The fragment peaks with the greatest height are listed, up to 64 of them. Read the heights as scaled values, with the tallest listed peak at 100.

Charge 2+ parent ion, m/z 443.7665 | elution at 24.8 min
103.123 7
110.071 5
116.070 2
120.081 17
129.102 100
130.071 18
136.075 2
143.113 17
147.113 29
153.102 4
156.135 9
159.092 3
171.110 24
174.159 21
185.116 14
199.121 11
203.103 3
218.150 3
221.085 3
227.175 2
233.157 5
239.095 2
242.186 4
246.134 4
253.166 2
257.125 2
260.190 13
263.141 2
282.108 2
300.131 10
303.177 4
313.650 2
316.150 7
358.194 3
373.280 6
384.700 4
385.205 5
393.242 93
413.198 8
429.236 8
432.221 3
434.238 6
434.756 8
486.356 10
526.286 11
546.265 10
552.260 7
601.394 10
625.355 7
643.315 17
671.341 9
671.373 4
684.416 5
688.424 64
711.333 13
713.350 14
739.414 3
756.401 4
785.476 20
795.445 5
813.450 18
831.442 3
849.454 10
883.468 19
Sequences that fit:
  TPSDILLK, probability 99%
Mods: none
Formula: C40H71N9O13
Error: +1.5 ppm
Matched intensity: 51%
Backbone bonds with an ion: 5 of 7
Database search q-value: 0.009
Residues whose order the peaks leave open: D4-I5
Annotation: y1-H2O (129.102), y7^2+ (393.242), y6 (688.424), y1 (147.113), a2 (171.110), y7 (785.476), internal PSDIL (526.286), y5 (601.394), internal SDIL (429.236), precursor-H2O^2+ (434.756), internal SDI (316.150), y3 (373.280), y2-H2O (242.186)

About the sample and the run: enzyme=trypsin.